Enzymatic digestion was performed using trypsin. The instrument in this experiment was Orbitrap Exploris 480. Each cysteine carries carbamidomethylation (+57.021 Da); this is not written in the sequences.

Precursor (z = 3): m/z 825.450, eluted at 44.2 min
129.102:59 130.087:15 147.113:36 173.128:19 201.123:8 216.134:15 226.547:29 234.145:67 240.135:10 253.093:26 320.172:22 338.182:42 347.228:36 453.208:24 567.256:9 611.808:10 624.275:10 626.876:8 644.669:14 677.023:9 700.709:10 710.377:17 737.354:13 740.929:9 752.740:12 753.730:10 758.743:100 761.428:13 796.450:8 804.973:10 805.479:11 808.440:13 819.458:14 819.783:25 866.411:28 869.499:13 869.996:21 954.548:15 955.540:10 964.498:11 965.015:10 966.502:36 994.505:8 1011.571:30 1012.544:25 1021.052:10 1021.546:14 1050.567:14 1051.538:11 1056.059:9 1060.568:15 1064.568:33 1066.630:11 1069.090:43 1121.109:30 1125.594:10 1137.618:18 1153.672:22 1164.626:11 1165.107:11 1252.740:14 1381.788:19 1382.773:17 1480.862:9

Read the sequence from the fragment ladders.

Precursor record: m/z 825.450 | charge 3+ | neutral mass 2473.328 Da.

For the y series, read from the C-terminus and start from water plus a proton (19.018):
y1 147.113: +128.095 = K
y2 234.145: +87.032 = S
y3 347.228: +113.083 = L/I
y ion 1066.630: +719.402 = a stretch of undetermined residues
y ion 1153.672: +87.042 = S
y ion 1252.740: +99.068 = V
y ion 1381.788: +129.048 = E
y ion 1480.862: +99.074 = V
Spacing between the final y ion and MH+: 993.47 = a stretch of undetermined residues

b ladder as read from the N-terminus, with a proton (1.007) as the base:
b2 201.123: +200.116 = a gap that could be L/I + S, or T + V
b3 338.182: +137.059 = H
b4 453.208: +115.026 = D
b5 567.256: +114.048 = N
b6 624.275: +57.019 = G
b7 737.354: +113.079 = L/I
b8 866.411: +129.057 = E
b9 994.505: +128.094 = K

Reading, N- to C-terminus: {200.116}HDNGLEKVEVS{719.402}LSK (unresolved stretches are given as masses). Mass does not tell L from I, so L stands for either.

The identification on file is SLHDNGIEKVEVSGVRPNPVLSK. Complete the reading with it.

200.116 Da is SL, whose residues add up to 200.116.
719.402 Da is GVRPNPV, whose residues add up to 719.408.
Its calculated mass is 2473.329 Da, and the precursor gives 2473.328.

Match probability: 99%
Ions assigned: y21^3 = 758.743, y2 = 234.145, y1-H2O = 129.102, y20^2 = 1069.090, b3 = 338.182, y1 = 147.113, b18^2 = 966.502, y3 = 347.228, b20^2 = 1064.568, y19^2 = 1011.571, b21^2 = 1121.109, b8 = 866.411, internal HD = 253.093, prec-NH3^3 = 819.783, b4 = 453.208, y11 = 1153.672, b3-H2O = 320.172, y16^2 13C = 869.996, a2 = 173.128, y13 = 1381.788, y21^2 = 1137.618, y1-NH3 = 130.087, y18^2 = 954.548, y20-NH3^2 = 1060.568, y2-H2O = 216.134, y12 = 1252.740, prec-H2O^3 = 819.458, y16^2 = 869.499, b7 = 737.354, y10 = 1066.630, y15^2 13C = 805.479, b22^2 = 1164.626, b6 = 624.275, y15^2 = 804.973, b11^2 = 611.808, y14 = 1480.862, b20-NH3^2 = 1056.059, b5 = 567.256, y14^2 = 740.929, y12^2 = 626.876, y15-NH3^2 = 796.450, b2 = 201.123, b9 = 994.505